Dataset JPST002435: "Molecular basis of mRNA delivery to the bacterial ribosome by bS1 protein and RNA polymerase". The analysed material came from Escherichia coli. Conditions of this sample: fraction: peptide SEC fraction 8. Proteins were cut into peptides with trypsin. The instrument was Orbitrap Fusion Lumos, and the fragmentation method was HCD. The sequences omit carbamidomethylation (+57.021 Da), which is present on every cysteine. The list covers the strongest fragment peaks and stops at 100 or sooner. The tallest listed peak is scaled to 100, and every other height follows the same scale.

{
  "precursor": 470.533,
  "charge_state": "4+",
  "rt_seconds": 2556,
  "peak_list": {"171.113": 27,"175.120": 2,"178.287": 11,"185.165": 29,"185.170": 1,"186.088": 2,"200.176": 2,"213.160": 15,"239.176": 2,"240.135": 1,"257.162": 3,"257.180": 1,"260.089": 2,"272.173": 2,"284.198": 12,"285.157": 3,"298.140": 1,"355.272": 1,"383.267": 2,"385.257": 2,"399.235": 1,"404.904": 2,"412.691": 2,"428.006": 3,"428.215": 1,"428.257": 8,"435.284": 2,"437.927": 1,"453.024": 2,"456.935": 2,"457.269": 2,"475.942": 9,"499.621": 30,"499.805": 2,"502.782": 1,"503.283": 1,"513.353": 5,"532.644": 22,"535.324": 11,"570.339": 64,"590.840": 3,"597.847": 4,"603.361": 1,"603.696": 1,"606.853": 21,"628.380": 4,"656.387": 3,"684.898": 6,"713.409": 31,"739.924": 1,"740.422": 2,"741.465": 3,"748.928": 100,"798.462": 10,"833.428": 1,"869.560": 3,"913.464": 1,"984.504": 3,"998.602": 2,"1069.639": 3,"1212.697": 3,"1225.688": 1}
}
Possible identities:
* AVLVAGGVE(+14.02)AEKLDKLPR, 0.90
Mods: methylation on E9; Monoisotopic mass: 1878.0938 Da; Bonds covered: 17 of 17; From protein: DNA-directed RNA polymerase subunit beta (rpoB, P0A8V4); Protein positions: 977-994
Assignments: 175.120 [y_1+], 272.173 [y_2+], 385.257 [y_3+], 513.353 [y_4+], 257.180 [y_4++], 628.380 [y_5+], 741.465 [y_6+], 869.560 [y_7+], 435.284 [y_7++], 998.602 [y_8+], 499.805 [y_8++], 1069.639 [y_9+], 535.324 [y_9++], 1212.697 [y_10+], 606.853 [y_10++], 404.904 [y_10+++], 656.387 [y_11++], 437.927 [y_11+++], 684.898 [y_12++], 456.935 [y_12+++], 713.409 [y_13++], 475.942 [y_13+++], 748.928 [y_14++], 499.621 [y_14+++], 798.462 [y_15++], 532.644 [y_15+++], 570.339 [y_16+++], 428.006 [y_16++++], 603.361 [y_17+++], 171.113 [b_2+], 284.198 [b_3+], 383.267 [b_4+], 597.847 [y_10-H2O++], 739.924 [y_14-H2O++], 355.272 [a_4+], 185.165 [internal VL-CO], 186.088 [internal AGG], 213.160 [internal VL], 285.157 [internal VAGG], 457.269 [y_12+++ isotope], 603.696 [y_17+++ isotope], 740.422 [y_14-H2O++ isotope]